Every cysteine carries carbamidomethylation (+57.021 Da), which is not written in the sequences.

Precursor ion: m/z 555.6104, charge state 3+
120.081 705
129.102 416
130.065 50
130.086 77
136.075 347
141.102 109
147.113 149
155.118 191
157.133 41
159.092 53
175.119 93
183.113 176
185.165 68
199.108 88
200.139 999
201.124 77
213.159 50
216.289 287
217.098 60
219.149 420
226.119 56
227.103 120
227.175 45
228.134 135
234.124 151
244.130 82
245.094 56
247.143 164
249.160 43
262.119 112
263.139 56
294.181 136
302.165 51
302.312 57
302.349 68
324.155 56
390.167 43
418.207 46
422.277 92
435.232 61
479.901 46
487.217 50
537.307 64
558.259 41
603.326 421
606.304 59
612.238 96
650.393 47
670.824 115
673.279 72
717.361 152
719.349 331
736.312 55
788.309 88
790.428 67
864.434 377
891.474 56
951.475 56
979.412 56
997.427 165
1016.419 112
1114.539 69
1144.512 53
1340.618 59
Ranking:
1. NIPPEYADDLDKFK: 0.99
Formula: C76H113N17O25
Share of listed intensity explained: 52%
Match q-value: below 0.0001
Annotation: 120.081 -> immonium F | 129.102 -> y1-H2O | 130.086 -> y1-NH3 | 136.075 -> immonium Y | 147.113 -> y1 | 199.108 -> PE-CO internal | 200.139 -> a2 | 227.103 -> PE internal | 228.134 -> b2 | 244.130 -> DK internal | 294.181 -> y2 | 324.155 -> PPE internal | 390.167 -> PEY internal | 422.277 -> y3 | 479.901 -> y12(3+) | 487.217 -> PPEY internal | 537.307 -> y4 | 558.259 -> PPEYA internal | 650.393 -> y5 | 670.824 -> y11(2+) | 673.279 -> PPEYAD internal | 719.349 -> y12(2+) | 951.475 -> y8 | 997.427 -> b9-H2O | 1114.539 -> y9 | 1340.618 -> y11

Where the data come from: The sample analysed here came from Giardia duodenalis assemblage B. Enzymatic digestion was performed using trypsin. Tandem mass spectra were obtained on Q Exactive HF by means of HCD fragmentation.